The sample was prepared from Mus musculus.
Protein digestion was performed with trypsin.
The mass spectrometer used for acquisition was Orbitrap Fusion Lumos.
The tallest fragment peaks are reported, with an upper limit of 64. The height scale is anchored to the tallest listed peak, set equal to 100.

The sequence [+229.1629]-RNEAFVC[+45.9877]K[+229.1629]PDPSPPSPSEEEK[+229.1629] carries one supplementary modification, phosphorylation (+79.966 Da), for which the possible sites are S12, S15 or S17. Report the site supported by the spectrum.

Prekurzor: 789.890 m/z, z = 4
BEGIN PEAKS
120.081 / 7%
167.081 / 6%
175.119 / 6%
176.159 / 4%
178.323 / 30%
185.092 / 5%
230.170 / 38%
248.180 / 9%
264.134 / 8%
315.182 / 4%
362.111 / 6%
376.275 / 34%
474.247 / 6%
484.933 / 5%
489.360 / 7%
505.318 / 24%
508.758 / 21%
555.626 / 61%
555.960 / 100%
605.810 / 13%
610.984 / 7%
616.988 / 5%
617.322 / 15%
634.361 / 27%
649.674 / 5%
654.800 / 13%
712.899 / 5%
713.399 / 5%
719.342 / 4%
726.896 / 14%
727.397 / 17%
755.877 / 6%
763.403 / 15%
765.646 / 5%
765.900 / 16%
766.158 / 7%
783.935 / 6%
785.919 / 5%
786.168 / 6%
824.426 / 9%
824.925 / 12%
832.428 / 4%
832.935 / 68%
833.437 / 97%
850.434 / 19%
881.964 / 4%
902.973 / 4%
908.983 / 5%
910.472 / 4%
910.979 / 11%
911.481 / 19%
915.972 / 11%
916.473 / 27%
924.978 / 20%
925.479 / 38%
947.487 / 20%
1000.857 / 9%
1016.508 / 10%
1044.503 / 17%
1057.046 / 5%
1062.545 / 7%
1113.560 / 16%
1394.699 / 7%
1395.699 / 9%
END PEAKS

It is S15, and not S17, that fits y6 2+ at 474.247, y5 at 850.434 and y6 at 947.487. Putting the modification on S15 matches b12 3+ at 616.988, y9 2+ at 654.800 and b12 2+ at 924.978; putting it on S12 does not. With the modification at S15, the peptide reads [+229.1629]-RNEAFVC[+45.9877]K[+229.1629]PDPSPPS[+79.9663]PSEEEK[+229.1629].

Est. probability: 99%
Assignments:
- 555.96: b10 3+ M+1
- 833.44: b10 2+ M+1
- 832.94: b10 2+
- 555.63: b10 3+
- 925.48: b12 2+ M+1
- 230.17: intact tag
- 376.28: y1
- 634.36: y3
- 916.47: b12-NH3 2+
- 505.32: y2
- 508.76: y7-H3PO4 2+
- 924.98: b12 2+
- 947.49: y6
- 850.43: y5
- 727.40: b8 2+ M+1
- 1113.56: y8-H3PO4
- 763.40: y4
- 726.90: b8 2+
- 654.80: y9 2+
- 605.81: y9-H3PO4 2+
- 824.93: b10-NH3 2+ M+1
- 915.97: b12-H2O 2+
- 1016.51: y7-H3PO4
- 1395.70: y11-H3PO4 M+1
- 824.43: b10-NH3 2+
- 1394.70: y11-H3PO4
- 120.08: immonium F
- 474.25: y6 2+
- 362.11: PPS[+79.9663] internal
- 167.08: PS-H2O internal
- 616.99: b12 3+
- 484.93: b8 3+
- 185.09: PS internal
- 315.18: b3 2+
- 719.34: C[+45.9877]K[+229.1629]PD internal
- 832.43: y5-H2O